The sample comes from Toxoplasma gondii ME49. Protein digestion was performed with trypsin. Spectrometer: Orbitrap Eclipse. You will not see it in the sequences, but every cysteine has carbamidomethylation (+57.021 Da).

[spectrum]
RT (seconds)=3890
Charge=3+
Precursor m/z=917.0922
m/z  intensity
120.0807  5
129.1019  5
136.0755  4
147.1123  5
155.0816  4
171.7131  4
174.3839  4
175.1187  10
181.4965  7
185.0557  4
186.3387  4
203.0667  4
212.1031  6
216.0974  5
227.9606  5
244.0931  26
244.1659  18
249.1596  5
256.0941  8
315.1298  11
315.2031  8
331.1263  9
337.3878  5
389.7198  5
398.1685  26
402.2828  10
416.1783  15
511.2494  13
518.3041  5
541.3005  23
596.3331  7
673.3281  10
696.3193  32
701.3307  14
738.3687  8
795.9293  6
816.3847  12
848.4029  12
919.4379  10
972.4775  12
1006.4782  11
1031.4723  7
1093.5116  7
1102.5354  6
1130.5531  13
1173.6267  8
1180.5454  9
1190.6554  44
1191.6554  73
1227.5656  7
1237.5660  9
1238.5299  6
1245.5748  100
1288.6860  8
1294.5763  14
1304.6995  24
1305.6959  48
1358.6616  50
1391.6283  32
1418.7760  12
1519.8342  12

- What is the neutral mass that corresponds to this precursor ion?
  Taking the proton mass 1.00728 off the m/z and then multiplying by 3 gives 2748.255 Da.

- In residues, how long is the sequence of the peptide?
  The peptide has 28 residues.

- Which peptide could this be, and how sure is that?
  DSAGVSRPSSSVDLPGGSSSAFCPEAPK, probability 90%

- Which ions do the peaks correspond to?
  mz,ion
147.1123,y1
244.1659,y2
315.2031,y3
541.3005,y5
701.3307,y6
848.4029,y7
919.4379,y8
1006.4782,y9
1093.5116,y10
1180.5454,y11
1237.5660,y12
1294.5763,y13
1391.6283,y14
696.3193,y14²⁺
203.0667,b2
331.1263,b4
673.3281,b7
1031.4723,b11
1130.5531,b12
1245.5748,b13
1358.6616,b14
129.1019,y1-H2O
185.0557,b2-H2O
256.0941,b3-H2O
1227.5656,b13-H2O
155.0816,int PG
212.1031,int PGG
216.0974,int SAG
120.0807,imm(F)
Likely interfering peptide: NEATINPTNTLFDVKR (2+), giving y1 175.1187, b2 244.0931, b3 315.1298, y3 402.2828, b4 416.1783, y10 1190.6554, y11 1304.6995